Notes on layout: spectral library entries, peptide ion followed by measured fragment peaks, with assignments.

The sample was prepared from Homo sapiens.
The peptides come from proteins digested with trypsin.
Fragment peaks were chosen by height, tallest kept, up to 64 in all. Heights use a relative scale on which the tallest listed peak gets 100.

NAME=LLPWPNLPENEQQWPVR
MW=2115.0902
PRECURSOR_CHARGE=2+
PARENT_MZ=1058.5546
#mz	I(rel) [%]	annotation
200.138	4
211.149	5
267.133	5
297.188	5
324.224	12	b3
324.244	5
325.233	5
371.241	23	y3
398.167	5
461.396	6
466.465	4
542.314	5
559.291	4
608.293	4
608.316	10	internal PWPNL
630.321	5
633.295	4	y10-NH3++
660.324	5
683.362	6
685.380	5	y5
697.849	4
698.249	4
729.417	5
762.384	4
763.438	5
795.910	5
803.902	17	y13++
805.399	4
805.909	9
834.486	10	b7
840.466	4
847.456	7
880.908	6
897.446	5
898.916	5
908.922	5
915.368	4
917.503	4
935.411	5
937.467	4
944.613	5
945.469	76	y15++
945.972	100	y15++ isotope
946.078	5
953.911	5
972.135	6
986.405	4
996.512	5
1013.479	5
1049.798	5
1050.046	6	parent-NH3++
1056.522	6	y8
1060.517	4
1060.957	15
1060.995	4
1105.601	5
1155.252	6
1167.093	4
1174.646	7
1245.792	4
1282.614	28	y10
1314.806	5
1606.785	10	y13
1608.793	12
Confidence: 99%